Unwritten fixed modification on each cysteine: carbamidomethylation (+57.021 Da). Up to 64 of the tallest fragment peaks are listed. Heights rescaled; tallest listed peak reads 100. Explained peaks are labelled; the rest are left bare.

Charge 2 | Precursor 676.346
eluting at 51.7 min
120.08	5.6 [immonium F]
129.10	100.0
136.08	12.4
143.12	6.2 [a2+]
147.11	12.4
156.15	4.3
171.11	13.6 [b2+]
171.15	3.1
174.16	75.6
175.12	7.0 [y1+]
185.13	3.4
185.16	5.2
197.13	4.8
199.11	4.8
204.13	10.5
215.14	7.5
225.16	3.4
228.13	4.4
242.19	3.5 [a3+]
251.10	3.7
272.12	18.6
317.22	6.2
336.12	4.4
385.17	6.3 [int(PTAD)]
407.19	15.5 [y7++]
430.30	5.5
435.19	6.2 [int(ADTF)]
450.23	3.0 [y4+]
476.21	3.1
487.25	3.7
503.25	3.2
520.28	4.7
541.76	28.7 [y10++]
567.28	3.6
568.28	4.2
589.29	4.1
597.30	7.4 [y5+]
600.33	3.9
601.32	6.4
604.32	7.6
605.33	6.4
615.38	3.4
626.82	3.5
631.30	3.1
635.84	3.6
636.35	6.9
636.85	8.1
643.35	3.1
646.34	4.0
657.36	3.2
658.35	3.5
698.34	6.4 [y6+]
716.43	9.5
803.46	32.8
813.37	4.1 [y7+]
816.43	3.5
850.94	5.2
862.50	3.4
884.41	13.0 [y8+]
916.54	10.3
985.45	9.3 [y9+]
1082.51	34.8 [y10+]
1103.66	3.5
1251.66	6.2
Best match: GLVPTADTFSTSR (99%)
Elemental formula: C58H94N16O21
Source protein: Divalent metal cation transporter MntH (JH395_02870, Q8GH67)
Residues: 209-221

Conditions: Proteins were digested with trypsin. MS instrument: Q Exactive HF.